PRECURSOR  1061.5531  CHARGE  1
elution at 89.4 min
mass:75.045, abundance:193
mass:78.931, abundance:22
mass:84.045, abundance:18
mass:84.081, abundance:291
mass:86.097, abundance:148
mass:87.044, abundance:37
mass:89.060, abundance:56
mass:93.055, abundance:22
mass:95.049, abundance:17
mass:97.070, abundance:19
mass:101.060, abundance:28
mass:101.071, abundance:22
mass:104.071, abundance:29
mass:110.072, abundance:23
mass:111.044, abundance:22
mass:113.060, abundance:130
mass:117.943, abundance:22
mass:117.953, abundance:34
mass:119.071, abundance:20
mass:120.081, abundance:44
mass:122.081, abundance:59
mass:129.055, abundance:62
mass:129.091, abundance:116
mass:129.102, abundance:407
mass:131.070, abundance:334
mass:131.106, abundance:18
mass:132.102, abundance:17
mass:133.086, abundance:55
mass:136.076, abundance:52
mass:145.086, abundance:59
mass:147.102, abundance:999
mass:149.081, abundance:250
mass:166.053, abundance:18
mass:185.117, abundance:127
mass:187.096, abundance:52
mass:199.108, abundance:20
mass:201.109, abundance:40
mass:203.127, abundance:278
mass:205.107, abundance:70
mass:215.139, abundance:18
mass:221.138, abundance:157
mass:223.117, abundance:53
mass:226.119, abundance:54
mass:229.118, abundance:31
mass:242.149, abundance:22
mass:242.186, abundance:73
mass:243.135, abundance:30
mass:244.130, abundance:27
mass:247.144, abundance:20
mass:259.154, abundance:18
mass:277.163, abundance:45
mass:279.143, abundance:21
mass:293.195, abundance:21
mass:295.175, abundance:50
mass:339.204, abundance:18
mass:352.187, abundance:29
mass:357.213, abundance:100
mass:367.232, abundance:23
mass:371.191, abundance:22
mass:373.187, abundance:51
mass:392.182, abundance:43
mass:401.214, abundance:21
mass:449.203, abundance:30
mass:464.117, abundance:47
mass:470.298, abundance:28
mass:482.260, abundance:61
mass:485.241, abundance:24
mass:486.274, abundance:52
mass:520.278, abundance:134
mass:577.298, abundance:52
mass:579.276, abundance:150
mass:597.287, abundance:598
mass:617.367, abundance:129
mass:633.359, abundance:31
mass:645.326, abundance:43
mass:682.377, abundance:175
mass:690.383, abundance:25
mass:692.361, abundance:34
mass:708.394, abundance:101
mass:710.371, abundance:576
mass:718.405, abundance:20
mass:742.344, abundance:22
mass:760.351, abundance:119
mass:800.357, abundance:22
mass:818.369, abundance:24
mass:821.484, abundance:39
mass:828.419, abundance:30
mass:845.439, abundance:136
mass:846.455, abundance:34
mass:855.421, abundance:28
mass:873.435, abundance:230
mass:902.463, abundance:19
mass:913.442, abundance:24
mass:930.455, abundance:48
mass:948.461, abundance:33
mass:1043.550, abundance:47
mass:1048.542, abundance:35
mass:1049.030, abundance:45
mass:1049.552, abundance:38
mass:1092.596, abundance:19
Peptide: [-17.0265]-QEIKDIYGL (0.99)
Formula: C49H76N10O16
Theoretical neutral mass: 1060.5441 Da
Precursor mass error: +1.6 ppm
Cleavages seen: 7 of 8
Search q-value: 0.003
From protein: Lipid droplet-associated hydrolase (LDAH, Q9H6V9)
Precursor neutral mass: 1060.546 Da
Labelled peaks: b5 = 597.287, b6 = 710.371, imm(K-NH3) = 84.081, b7 = 873.435, a6 = 682.377, b5-H2O = 579.276, imm(L/I) = 86.097, a7 = 845.439, internal KDIY = 520.278, y6 = 708.394, internal IKD = 357.213, b4 = 482.260, imm(Y) = 136.076, b8 = 930.455, precursor-H2O = 1043.550, internal DIY = 392.182, y7 = 821.484, b6-H2O = 692.361, internal DIYG = 449.203, y3 = 352.187, b7-H2O = 855.421, internal IKDI = 470.298, y6-H2O = 690.383, imm(Q) = 101.071, a8 = 902.463, a1 = 84.045, y1 = 132.102

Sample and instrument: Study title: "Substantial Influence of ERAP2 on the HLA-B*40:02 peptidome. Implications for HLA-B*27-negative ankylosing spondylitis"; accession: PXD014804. organism=Homo sapiens. The sample: strain: HMy2.C1R transfected with HLA-B*40:02; material: B lymphoblastoid cells; extract: HLA class I-bound peptides (W6/32 immunoaffinity, acid elution). The workflow contained no protease digestion step. These are HCD spectra acquired on Q Exactive.